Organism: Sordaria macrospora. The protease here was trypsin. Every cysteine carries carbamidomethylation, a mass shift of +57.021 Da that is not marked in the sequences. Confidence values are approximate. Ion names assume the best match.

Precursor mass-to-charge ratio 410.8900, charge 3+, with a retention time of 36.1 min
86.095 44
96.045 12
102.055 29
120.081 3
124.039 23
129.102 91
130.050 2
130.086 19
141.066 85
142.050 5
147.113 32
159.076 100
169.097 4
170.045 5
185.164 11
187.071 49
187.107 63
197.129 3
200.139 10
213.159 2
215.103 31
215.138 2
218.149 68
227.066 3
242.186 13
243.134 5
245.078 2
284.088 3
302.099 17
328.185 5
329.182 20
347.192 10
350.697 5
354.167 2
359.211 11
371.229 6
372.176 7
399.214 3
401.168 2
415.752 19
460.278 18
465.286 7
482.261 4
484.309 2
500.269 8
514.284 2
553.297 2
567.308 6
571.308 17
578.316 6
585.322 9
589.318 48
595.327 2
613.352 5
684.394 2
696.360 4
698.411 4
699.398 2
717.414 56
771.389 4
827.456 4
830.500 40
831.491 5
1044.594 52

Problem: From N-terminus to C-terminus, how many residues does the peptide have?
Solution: Peptide length = 11 residues.

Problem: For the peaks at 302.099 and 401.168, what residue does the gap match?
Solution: The residue mass of valine (V) is 99.068, which matches the gap of 99.069.

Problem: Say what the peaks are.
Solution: {"147.113": "y1 +K", "218.149": "y2 +A", "347.192": "y3 +E", "460.278": "y4 +I", "589.318": "y5 +E", "717.414": "y6 +K", "359.211": "y6^2", "830.500": "y7 +L", "415.752": "y7^2", "465.286": "y8^2 +V", "1044.594": "y9 +D", "187.071": "b2 +GE", "302.099": "b3 +D", "401.168": "b4 +V", "771.389": "b7 +LKE", "129.102": "y1-18", "130.086": "y1-17", "200.139": "y2-18", "329.182": "y3-18", "571.308": "y5-18", "699.398": "y6-18", "350.697": "y6-17^2", "514.284": "y9-17^2", "578.316": "y10-18^2", "284.088": "b3-18", "159.076": "a2", "185.164": "int VL-28", "187.107": "int DV-28", "213.159": "int VL", "215.103": "int DV", "215.138": "int EI-28", "227.066": "int ED-18", "242.186": "int LK", "243.134": "int EI", "245.078": "int ED", "328.185": "int DVL", "354.167": "int EIE-18", "371.229": "int LKE", "372.176": "int EIE", "484.309": "int LKEI", "500.269": "int KEIE", "86.095": "imm. L/I", "102.055": "imm. E"}

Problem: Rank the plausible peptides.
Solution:
#1 GEDVLKEIEAK - 0.99

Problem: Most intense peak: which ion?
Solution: m/z 159.076: a2, the first 2 residues (GE), charge 1+, minus CO.